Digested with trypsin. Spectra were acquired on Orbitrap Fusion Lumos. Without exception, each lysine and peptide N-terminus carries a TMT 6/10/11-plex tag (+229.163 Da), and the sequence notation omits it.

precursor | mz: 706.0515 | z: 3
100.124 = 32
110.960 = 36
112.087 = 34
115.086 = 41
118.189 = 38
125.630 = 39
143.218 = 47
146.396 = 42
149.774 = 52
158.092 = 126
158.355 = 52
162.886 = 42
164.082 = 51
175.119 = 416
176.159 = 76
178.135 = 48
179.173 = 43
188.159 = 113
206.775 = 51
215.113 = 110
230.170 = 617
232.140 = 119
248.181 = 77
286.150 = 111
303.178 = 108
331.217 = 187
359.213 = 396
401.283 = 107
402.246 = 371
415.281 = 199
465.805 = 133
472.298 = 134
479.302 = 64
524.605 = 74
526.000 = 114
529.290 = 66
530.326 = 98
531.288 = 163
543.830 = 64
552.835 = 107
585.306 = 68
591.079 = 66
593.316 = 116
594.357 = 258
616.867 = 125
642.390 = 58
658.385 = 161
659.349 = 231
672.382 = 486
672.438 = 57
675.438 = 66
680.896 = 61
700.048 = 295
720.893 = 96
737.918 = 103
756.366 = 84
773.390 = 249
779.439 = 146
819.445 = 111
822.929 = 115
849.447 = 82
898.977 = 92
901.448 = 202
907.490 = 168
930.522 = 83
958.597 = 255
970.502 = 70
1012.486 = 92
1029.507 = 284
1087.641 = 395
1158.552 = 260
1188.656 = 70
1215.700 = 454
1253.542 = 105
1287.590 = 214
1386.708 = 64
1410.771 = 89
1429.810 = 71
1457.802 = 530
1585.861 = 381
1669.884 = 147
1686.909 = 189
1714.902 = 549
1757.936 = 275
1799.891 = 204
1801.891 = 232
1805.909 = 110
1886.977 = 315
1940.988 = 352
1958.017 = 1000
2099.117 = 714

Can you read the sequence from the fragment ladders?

The neutral mass calculated from the precursor m/z 706.0515 and charge 3+ is 2115.133 Da.

Start at 19.018 (water plus a proton) and follow the y series from the C-terminus:
y1 175.119: +156.101 = R
y2 232.140: +57.021 = G
y3 303.178: +71.038 = A
y4 402.246: +99.068 = V
y5 531.288: +129.042 = E
y6 659.349: +128.061 = Q
y7 773.390: +114.041 = N
y8 901.448: +128.058 = Q
y9 1029.507: +128.059 = Q
y10 1158.552: +129.045 = E
y11 1287.590: +129.038 = E
y13 1757.936: +470.346 = perhaps K(+229.16) + L/I (order unknown)
From: last y ion; to: whole peptide (MH+); difference: 358.20 = E with the terminal +229.16

Starting from a proton (1.007), the b series reads from the N-terminus:
b1 359.213: +358.206 = E with the terminal +229.16
b2 472.298: +113.085 = L/I
b4 958.597: +486.299 = perhaps E + K(+229.16) (order unknown)
b5 1087.641: +129.044 = E
b6 1215.700: +128.059 = Q
b8 1457.802: +242.102 = perhaps N + Q (order unknown)
b9 1585.861: +128.059 = Q
b10 1714.902: +129.041 = E

The complement of y 1287.590 lies 357.26 from b 472.298: K(+229.16)

Matched to ELKEEQQNQEVAGR, 2115.133 Da calc. Note that the steps do not separate L from I.

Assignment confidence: near certain
What each peak is: 175.119: y1, 232.140: y2, 303.178: y3, 402.246: y4, 531.288: y5, 659.349: y6, 773.390: y7, 901.448: y8, 1029.507: y9, 1158.552: y10, 1287.590: y11, 822.929: y12++, 1757.936: y13, 359.213: b1, 472.298: b2, 415.281: b3++, 958.597: b4, 1087.641: b5, 1215.700: b6, 672.382: b7++, 1457.802: b8, 1585.861: b9, 1714.902: b10, 907.490: b11++, 158.092: y1-NH3, 215.113: y2-NH3, 286.150: y3-NH3, 756.366: y7-NH3, 1012.486: y9-NH3, 720.893: b8-NH3++, 849.447: b10-NH3++, 898.977: b11-NH3++, 331.217: a1, 1429.810: a8, 1686.909: a10, 700.048: precursor-H2O+++, 112.087: imm(R-NH3), 230.170: cleaved tag